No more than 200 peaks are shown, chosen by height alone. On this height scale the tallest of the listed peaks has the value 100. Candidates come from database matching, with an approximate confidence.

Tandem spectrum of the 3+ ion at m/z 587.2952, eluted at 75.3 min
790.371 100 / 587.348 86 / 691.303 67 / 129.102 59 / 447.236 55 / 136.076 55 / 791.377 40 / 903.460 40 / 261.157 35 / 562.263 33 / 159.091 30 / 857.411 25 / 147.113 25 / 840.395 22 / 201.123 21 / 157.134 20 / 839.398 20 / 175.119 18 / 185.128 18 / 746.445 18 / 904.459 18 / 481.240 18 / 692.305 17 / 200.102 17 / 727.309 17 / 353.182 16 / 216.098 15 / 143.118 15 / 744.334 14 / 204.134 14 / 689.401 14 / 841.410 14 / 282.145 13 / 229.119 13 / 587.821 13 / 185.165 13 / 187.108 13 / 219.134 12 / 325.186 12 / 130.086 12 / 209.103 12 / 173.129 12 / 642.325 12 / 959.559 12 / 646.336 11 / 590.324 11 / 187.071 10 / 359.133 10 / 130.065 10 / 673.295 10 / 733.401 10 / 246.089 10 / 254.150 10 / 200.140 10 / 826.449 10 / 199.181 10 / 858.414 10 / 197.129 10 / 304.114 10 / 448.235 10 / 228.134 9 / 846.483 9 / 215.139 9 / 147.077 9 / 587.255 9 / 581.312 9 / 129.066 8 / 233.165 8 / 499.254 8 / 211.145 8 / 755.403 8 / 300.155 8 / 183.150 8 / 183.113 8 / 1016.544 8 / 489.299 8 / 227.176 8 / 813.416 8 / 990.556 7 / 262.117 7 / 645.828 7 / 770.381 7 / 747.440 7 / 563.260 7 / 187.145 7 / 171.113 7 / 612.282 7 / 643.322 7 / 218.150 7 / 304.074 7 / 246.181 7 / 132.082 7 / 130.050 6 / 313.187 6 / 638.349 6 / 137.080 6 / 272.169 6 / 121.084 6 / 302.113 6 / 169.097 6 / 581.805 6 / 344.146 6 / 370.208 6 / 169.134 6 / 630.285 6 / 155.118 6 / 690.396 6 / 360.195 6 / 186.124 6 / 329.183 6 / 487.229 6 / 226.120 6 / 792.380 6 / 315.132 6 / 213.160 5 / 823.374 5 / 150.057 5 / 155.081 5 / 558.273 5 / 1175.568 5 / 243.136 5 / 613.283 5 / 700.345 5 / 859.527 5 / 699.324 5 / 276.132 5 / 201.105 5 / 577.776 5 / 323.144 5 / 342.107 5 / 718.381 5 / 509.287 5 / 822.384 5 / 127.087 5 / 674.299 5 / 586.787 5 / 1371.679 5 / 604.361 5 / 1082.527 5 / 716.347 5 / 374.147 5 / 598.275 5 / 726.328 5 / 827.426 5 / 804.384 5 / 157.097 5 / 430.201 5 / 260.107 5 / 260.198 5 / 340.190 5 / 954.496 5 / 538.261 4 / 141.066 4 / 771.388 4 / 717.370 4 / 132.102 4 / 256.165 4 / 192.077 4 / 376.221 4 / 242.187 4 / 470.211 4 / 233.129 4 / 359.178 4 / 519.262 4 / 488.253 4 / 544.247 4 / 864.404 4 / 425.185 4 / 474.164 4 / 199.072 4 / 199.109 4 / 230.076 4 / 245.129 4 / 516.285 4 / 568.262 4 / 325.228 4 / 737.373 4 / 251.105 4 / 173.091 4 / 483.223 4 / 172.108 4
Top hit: EGLAQMNLLVEDWGGK
Confidence: 0.99
Modifications: none
Share of listed intensity explained: 54%
Bond coverage: 13 of 15
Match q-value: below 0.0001
Observed mass: 1758.864 Da
Peaks accounted for:
y1 +K: 147.113
y2 +G: 204.134
y3 +G: 261.157
y4 +W: 447.236
y5 +D: 562.263
y6 +E: 691.303
y7 +V: 790.371
y8 +L: 903.460
y9 +L: 1016.544
b2 +EG: 187.071
b3 +L: 300.155
b5 +AQ: 499.254
b6 +M: 630.285
b7 +N: 744.334
b8 +L: 857.411
y1-H2O: 129.102
y1-NH3: 130.086
y2-H2O: 186.124
y2-NH3: 187.108
y4-NH3: 430.201
y5-H2O: 544.247
y6-H2O: 673.295
y12-H2O: 1371.679
b3-H2O: 282.145
b4-H2O: 353.182
b5-H2O: 481.240
b6-H2O: 612.282
b7-H2O: 726.328
b7-NH3: 727.309
b8-H2O: 839.398
b8-NH3: 840.395
internal-GL-CO: 143.118
internal-LA-CO: 157.134
internal-GL: 171.113
internal-AQ-CO: 172.108
internal-LA: 185.128
internal-LV-CO: 185.165
internal-LL-CO: 199.181
internal-AQ: 200.102
internal-NL-CO: 200.140
internal-VE-CO: 201.123
internal-LV: 213.160
internal-LL: 227.176
internal-NL: 228.134
internal-VE: 229.119
internal-MN: 246.089
internal-QM: 260.107
internal-DW: 302.113
internal-LAQ: 313.187
internal-VED: 344.146
internal-DWG: 359.133
internal-MNL: 359.178
internal-GLAQ: 370.208
internal-QMN: 374.147
imm W: 159.091
internal-AQ isotope: 201.105
y4 isotope: 448.235
y5 isotope: 563.260
b6-H2O isotope: 613.283
y6-H2O isotope: 674.299
y6 isotope: 692.305
y7 isotope: 791.377
y7 2nd isotope: 792.380
b8 isotope: 858.414
y8 isotope: 904.459

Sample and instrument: Sample organism: Maribacter sp. MAR_2009_72. Sample conditions: strain: MAR_2009_72 (DSM 29384); material: cells; medium: HaHa_100V with 0.3 g/L casamino acids; treatment: galactose; dose: 2 g/L; time: harvest at OD600 0.25. For digestion, trypsin was used. Peptides were fragmented with HCD and the spectra were recorded on Q Exactive HF.